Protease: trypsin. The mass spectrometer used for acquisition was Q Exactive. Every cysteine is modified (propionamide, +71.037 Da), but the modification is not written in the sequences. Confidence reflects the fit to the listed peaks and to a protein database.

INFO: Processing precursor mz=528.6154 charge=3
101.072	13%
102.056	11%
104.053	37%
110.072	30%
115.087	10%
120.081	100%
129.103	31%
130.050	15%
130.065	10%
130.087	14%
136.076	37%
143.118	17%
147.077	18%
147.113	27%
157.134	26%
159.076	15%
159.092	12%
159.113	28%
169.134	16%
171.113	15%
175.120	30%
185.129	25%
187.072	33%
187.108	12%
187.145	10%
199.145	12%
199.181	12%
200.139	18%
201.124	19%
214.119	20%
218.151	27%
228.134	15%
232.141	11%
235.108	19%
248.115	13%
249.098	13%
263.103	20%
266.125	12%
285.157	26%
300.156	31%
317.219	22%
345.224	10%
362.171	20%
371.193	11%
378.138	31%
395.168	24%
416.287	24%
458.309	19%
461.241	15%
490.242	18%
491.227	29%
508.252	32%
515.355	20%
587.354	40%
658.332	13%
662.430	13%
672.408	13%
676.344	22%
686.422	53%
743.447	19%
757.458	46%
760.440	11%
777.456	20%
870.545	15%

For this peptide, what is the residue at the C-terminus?
Lysine (K)

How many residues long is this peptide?
The peptide is 14 residues long.

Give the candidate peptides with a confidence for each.
QHELPAMDFVVVAK (99%)

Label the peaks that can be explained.
a1 = 101.072, imm. E = 102.056, imm. M = 104.053, imm. H = 110.072, imm. F = 120.081, y1-H2O = 129.103, y1-NH3 = 130.087, int(VA-CO) = 143.118, y1 = 147.113, y3^2 = 159.113, int(VA) = 171.113, int(VV) = 199.145, y2-H2O = 200.139, y2-NH3 = 201.124, y2 = 218.151, int(DF-CO) = 235.108, b2-H2O = 248.115, b2-NH3 = 249.098, int(DF) = 263.103, b2 = 266.125, y3 = 317.219, int(DFV) = 362.171, b3-NH3 = 378.138, b3 = 395.168, y4 = 416.287, int(DFVV) = 461.241, b4-H2O = 490.242, b4-NH3 = 491.227, b4 = 508.252, y5 = 515.355, b6-H2O = 658.332, y6 = 662.430, b6 = 676.344, y7 = 777.456
Likely interfering peptide: GELAVELLGR/2 at m/z 528.81, with y1 = 175.120, b2 = 187.072, y2 = 232.141, b3 = 300.156, y3 = 345.224, b4 = 371.193, y4 = 458.309, y5 = 587.354, y6 = 686.422, y7 = 757.458, y8 = 870.545